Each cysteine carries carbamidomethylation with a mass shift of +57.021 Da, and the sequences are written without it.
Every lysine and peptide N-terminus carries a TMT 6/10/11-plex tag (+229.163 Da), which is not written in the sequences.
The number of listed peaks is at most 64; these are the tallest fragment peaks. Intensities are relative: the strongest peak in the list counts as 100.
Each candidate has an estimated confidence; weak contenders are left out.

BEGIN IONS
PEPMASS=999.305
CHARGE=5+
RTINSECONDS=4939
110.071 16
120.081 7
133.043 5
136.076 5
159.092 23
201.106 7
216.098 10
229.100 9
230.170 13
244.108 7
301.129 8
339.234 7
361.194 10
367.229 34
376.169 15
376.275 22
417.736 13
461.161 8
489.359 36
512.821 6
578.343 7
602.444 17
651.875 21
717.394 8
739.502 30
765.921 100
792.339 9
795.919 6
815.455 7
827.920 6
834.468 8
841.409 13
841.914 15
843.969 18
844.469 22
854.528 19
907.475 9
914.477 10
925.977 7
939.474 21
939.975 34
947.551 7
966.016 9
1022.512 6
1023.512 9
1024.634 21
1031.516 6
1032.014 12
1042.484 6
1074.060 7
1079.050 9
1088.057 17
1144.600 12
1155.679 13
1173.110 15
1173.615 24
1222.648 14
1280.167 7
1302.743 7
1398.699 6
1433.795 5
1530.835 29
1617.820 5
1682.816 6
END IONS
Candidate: HPQELLTSM[+15.9949]DFHPVPSIIGVNTDECGWGVPMFMGLDHIIK
Certainty: very high
Modified residues: oxidation on M9 | Intensity explained: 89% | Taxon: Mus musculus | Order not shown by the fragments: P2-E4, T7-H12, P13-V14, P15-S16, N21-W27, G34-L35
Fragment assignments: 765.921 -> y_11(2+); 489.359 -> y_2; 939.975 -> b_14(2+) iso1; 367.229 -> b_1; 739.502 -> y_4; 1530.835 -> y_11; 1173.615 -> b_19(2+) iso1; 159.092 -> imm. W; 376.275 -> y_1; 844.469 -> y_13(2+) iso1; 1024.634 -> y_7; 651.875 -> y_9(2+); 939.474 -> b_14(2+); 854.528 -> y_5; 843.969 -> y_13(2+); 602.444 -> y_3; 1088.057 -> b_17(2+); 110.071 -> imm. H; 841.914 -> b_12(2+) iso1; 376.169 -> internal PMF; 1173.110 -> b_19(2+); 1222.648 -> b_20(2+); 230.170 -> whole tag; 417.736 -> b_5(2+); 841.409 -> b_12(2+); 1155.679 -> y_8; 1144.600 -> b_18(2+); 1032.014 -> b_16(2+) iso1; 216.098 -> internal NT; 361.194 -> b_4(2+); 1079.050 -> b_17-18(2+); 229.100 -> internal PM; 461.161 -> internal CGWG; 301.129 -> internal GWG; 834.468 -> b_5; 717.394 -> y_10(2+); 244.108 -> internal GW; 339.234 -> a_1; 1302.743 -> y_9; 947.551 -> b_6; 578.343 -> y_8(2+); 815.455 -> y_12(2+); 120.081 -> imm. F; 201.106 -> internal PM-28; 1031.516 -> b_16(2+); 1022.512 -> b_16-18(2+); 512.821 -> y_7(2+); 1617.820 -> b_12-64; 1433.795 -> y_10; 133.043 -> imm. C(cam)

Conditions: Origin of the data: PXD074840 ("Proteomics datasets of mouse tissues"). The sample was taken from Mus musculus. Experimental condition: strain: C57BL/6N; sex: male and female mixed in TMT set. Proteolysis: trypsin. The instrument in this experiment was Orbitrap Exploris 240; ions were fragmented by HCD.